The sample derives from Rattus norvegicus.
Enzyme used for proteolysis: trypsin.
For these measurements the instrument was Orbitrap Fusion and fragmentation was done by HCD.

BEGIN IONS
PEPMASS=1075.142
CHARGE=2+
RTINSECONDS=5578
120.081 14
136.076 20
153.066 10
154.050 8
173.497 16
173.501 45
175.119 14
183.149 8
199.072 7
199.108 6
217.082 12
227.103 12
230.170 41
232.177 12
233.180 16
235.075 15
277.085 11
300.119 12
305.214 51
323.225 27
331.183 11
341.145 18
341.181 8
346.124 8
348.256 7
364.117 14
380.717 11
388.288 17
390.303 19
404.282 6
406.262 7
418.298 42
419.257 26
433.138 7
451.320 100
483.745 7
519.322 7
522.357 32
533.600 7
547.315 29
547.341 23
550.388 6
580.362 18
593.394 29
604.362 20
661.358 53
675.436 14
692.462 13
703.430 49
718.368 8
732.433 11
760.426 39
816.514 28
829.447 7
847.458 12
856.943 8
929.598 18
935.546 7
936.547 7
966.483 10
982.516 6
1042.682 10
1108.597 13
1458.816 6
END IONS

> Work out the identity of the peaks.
{"305.214": "tag ion", "390.303": "a1", "418.298": "b1", "451.320": "y1", "522.357": "y2", "547.341": "b2", "593.394": "y3", "604.362": "b3", "675.436": "y4-NH3", "692.462": "y4", "703.430": "b4", "816.514": "b5", "929.598": "b6", "935.546": "y6", "936.547": "y6 iso1", "1042.682": "b7"}

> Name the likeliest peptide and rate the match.
[TMTpro]-LEGVILLGDQDVAAK[TMTpro] - almost certain

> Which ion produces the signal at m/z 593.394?
m/z 593.394 corresponds to y3, i.e. the last 3 residues (AAK), charge 1+.

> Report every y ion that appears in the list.
y1, y2, y3, y4 and y6.

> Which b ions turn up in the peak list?
b1, b2, b3, b4, b5, b6 and b7.

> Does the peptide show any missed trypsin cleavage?
No site was missed.